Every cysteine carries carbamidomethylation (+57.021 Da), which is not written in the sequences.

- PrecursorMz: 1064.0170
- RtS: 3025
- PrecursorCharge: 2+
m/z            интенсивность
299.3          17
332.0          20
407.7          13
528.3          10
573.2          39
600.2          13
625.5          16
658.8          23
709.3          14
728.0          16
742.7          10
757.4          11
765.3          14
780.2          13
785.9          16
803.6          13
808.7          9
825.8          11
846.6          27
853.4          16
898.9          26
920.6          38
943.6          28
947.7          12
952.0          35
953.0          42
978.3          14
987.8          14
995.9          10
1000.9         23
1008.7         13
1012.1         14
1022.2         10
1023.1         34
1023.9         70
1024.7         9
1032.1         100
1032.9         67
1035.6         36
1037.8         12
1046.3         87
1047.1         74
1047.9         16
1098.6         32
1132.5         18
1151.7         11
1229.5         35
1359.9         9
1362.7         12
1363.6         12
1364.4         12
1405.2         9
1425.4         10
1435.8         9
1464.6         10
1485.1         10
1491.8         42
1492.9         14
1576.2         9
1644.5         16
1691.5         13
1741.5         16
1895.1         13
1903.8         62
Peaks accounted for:
1362.7: y11
1491.8: y12 +E
952.0: y16(2+)
995.9: y17(2+) +S
765.3: b7
1229.5: b11
1098.6: b10-H2O
1435.8: a13
846.6: y14(2+) or b15(2+)
1363.6: y11 iso1
1492.9: y12 iso1
Match: HSPNSLETHLLSFEVNM[Oxidation]R
Posterior probability: 0.90
Modifications: oxidation on M17; Molecular formula: C91H143N27O30S; Mass error: -1.0 ppm; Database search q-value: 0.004; Precursor neutral mass: 2126.019 Da

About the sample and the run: The sample originates from Arabidopsis thaliana. Leaf proteins extracted in Tris buffer, Strep-Tactin XT affinity purification, biotin elution, SDS-PAGE whole-lane in-gel trypsin digestion; nanoLC C18 60 min gradient, Q Exactive HF data-dependent MS/MS, Proteome Discoverer Sequest HT. The peptides result from digestion with trypsin. The peptide ions were fragmented by CID; the mass spectrometer was Q Exactive HF. Low-resolution MS/MS; allow 0.5 m/z on fragment masses.